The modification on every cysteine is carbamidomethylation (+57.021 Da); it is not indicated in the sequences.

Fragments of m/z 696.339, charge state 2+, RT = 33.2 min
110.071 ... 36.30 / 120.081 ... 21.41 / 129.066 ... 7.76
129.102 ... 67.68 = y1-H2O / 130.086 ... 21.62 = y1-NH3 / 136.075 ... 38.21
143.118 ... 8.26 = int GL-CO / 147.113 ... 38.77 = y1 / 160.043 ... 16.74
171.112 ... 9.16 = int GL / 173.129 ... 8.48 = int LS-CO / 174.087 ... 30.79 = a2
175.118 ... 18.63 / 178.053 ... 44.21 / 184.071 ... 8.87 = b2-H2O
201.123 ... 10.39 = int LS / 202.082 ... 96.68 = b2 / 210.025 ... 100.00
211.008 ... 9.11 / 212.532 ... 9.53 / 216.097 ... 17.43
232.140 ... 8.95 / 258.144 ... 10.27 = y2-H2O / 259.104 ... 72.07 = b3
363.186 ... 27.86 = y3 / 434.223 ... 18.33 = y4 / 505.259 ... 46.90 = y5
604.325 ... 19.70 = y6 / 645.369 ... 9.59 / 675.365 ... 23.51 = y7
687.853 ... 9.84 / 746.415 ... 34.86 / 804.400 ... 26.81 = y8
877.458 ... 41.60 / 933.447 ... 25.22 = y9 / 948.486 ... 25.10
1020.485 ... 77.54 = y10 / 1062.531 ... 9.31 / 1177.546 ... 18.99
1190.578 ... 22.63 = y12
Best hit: NSGLSEEAVAASEK [confident]
Mods: none | Molecular formula: C56H94N16O25 | Monoisotopic mass: 1390.6576 Da | Bonds covered: 11 of 13 | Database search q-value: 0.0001 | Order not fixed by the main ion series: N1-S2, S12-E13

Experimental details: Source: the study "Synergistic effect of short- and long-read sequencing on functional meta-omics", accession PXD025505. Sample details: organism: human gut metagenome; material: feces; clinical group: healthy; extract: protein fraction from sequential DNA/RNA/protein extraction, in-gel tryptic digest. Protease for the digest: trypsin. Analysis was carried out on Q Exactive HF.